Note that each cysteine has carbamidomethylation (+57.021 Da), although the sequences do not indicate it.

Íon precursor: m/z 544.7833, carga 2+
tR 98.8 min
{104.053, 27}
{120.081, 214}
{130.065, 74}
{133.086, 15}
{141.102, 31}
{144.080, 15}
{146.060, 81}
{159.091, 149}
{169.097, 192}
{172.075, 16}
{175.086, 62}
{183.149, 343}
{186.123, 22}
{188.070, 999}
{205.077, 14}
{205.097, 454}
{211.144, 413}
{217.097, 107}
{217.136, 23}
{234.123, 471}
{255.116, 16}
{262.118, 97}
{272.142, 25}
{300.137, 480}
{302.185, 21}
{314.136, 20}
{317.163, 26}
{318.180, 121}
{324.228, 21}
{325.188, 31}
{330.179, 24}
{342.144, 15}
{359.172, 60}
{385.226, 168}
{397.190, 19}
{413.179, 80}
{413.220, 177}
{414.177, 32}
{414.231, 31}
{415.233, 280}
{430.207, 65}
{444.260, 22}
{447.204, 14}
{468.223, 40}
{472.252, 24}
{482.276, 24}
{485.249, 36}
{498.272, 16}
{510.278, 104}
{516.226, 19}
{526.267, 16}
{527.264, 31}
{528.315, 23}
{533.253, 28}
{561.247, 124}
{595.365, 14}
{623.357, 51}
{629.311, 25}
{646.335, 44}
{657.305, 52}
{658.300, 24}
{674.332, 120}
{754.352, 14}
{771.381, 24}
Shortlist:
- NFPAMIPLW (99%)
Molecular formula: C54H77N11O11S; Theoretical neutral mass: 1087.5525 Da; Mass error: -0.4 ppm; Matched intensity: 50%; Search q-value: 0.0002; Source protein: Methylmalonate-semialdehyde/malonate-semialdehyde dehydrogenase [acylating], mitochondrial (ALDH6A1, Q02252); Protein positions: 186-194; Protein's organism: Homo sapiens; Residues whose order the peaks leave open: N1-F2
Peak annotations: 205.10 = y1; 318.18 = y2; 415.23 = y3; 528.32 = y4; 262.12 = b2; 359.17 = b3; 430.21 = b4; 561.25 = b5; 674.33 = b6; 771.38 = b7; 342.14 = b3-NH3; 413.18 = b4-NH3; 657.31 = b6-NH3; 754.35 = b7-NH3; 234.12 = a2; 533.25 = a5; 646.34 = a6; 300.14 = int PAM; 324.23 = int IPL; 413.22 = int PAMI; 447.20 = int FPAM; 623.36 = int PAMIPL; 104.05 = immonium M; 120.08 = immonium F; 159.09 = immonium W

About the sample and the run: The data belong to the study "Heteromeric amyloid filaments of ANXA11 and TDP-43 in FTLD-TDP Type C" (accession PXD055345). Organism of origin: Homo sapiens. Cleaved with chymotrypsin. Spectra were recorded on Q Exactive Plus using HCD fragmentation.